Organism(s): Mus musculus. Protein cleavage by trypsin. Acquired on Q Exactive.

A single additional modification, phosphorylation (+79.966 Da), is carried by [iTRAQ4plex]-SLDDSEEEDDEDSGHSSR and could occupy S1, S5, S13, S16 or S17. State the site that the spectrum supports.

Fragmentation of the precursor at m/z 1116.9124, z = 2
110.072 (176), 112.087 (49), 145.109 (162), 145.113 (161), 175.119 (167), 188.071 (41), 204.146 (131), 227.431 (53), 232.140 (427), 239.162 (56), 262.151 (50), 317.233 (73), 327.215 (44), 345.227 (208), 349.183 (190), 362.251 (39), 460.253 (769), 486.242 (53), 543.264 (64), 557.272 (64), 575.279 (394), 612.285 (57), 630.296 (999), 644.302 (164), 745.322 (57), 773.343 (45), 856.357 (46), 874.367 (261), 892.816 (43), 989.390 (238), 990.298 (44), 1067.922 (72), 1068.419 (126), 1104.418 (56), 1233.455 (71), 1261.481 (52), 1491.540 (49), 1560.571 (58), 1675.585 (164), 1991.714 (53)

ion(s): b1+ at 232.140, b3+ at 460.253 and b4+ at 575.279 | fits: S5 | does not fit: S1. Modification at S5 explains y6+ at 630.296, y8+ at 874.367 and y9+ at 989.390; modification at S13 does not. Supporting ion data: y6+ at 630.296, y8+ at 874.367 and y9+ at 989.390. Fit: S5, not S16. The site is S5, and the peptide is written [iTRAQ4plex]-SLDDS[Phospho]EEEDDEDSGHSSR.

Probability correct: 99%
Assignments: 110.072 immonium H, 112.087 immonium R-NH3, 145.109 intact tag, 175.119 y1+, 204.146 a1+, 232.140 b1+, 262.151 y2+, 317.233 a2+, 327.215 b2-H2O+, 345.227 b2+, 349.183 y3+, 460.253 b3+, 486.242 y4+, 543.264 y5+, 557.272 b4-H2O+, 575.279 b4+, 612.285 y6-H2O+, 630.296 y6+, 644.302 b5-H3PO4+, 745.322 y7+, 773.343 b6-H3PO4+, 856.357 y8-H2O+, 874.367 y8+, 989.390 y9+, 1067.922 precursor-H3PO4++, 1068.419 precursor-H3PO4++ M+1, 1104.418 y10+, 1233.455 y11+, 1261.481 b10-H3PO4+, 1491.540 y13+, 1560.571 y14-H3PO4+, 1675.585 y15-H3PO4+